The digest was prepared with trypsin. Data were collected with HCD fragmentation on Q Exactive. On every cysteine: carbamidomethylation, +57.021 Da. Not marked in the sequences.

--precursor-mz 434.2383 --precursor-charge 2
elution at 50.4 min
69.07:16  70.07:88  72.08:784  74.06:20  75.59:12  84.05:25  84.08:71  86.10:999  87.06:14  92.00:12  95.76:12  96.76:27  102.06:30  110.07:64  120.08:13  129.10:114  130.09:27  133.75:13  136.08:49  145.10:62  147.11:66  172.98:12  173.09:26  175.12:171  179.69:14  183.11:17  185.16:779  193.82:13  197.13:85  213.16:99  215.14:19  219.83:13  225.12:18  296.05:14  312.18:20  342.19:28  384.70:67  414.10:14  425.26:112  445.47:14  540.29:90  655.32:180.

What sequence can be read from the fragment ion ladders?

The precursor m/z of 434.2383 at charge 2+ translates to a neutral mass of 866.462 Da.

y series (read from the C-terminus; start 19.018, water plus a proton):
y1 175.12: +156.10 = R
y2 312.18: +137.06 = H
y3 425.26: +113.08 = L/I
y4 540.29: +115.03 = D
y5 655.32: +115.03 = D
How far from the last y ion to MH+? 212.15 = a mass that would fit L/I + V

These steps get as far as [gap 212.15]DDLHR, leaving the gaps open. L is written for L/I.

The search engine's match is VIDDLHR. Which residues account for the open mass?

VI accounts for the 212.15 gap (calc. 212.152).
Peptide mass: 866.461 Da (calculated).

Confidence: 0.99
Identified fragments:
72.08,imm. V
86.10,imm. L/I
110.07,imm. H
175.12,y1
185.16,a2
213.16,b2
312.18,y2
384.70,y6²⁺
425.26,y3
540.29,y4
655.32,y5